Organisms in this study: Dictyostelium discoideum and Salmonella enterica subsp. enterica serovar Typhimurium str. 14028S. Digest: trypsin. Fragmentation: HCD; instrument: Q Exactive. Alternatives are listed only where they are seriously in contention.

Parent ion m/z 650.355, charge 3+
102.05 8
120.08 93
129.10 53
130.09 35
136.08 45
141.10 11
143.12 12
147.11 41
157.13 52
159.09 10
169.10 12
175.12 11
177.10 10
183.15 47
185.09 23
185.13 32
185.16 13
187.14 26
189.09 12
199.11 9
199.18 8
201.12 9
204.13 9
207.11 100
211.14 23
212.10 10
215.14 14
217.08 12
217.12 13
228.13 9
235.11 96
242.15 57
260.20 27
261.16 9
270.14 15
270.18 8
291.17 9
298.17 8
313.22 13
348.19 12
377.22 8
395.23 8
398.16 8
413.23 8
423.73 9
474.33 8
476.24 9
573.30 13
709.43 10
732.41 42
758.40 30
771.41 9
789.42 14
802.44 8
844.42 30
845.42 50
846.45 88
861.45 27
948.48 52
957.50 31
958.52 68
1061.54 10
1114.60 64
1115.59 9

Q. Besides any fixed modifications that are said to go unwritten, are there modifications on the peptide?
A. No, none.

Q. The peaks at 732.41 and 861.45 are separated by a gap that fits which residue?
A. The gap is 129.04, which matches glutamate (E), residue mass 129.04.

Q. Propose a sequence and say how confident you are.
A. SFIQPITTLSEEETLLK
Confidence in the match: firm, 99%

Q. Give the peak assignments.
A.
m/z 147.11: y1
m/z 260.20: y2
m/z 187.14: y3²⁺
m/z 474.33: y4
m/z 732.41: y6
m/z 861.45: y7
m/z 948.48: y8
m/z 235.11: b2
m/z 348.19: b3
m/z 476.24: b4
m/z 573.30: b5
m/z 129.10: y1-H2O
m/z 130.09: y1-NH3
m/z 844.42: y7-NH3
m/z 207.11: a2
m/z 102.05: E immonium
m/z 120.08: F immonium

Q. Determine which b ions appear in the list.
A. b2, b3, b4 and b5.

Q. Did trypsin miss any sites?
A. It has none.

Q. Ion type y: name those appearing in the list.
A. y1, y2, y3, y4, y6, y7 and y8.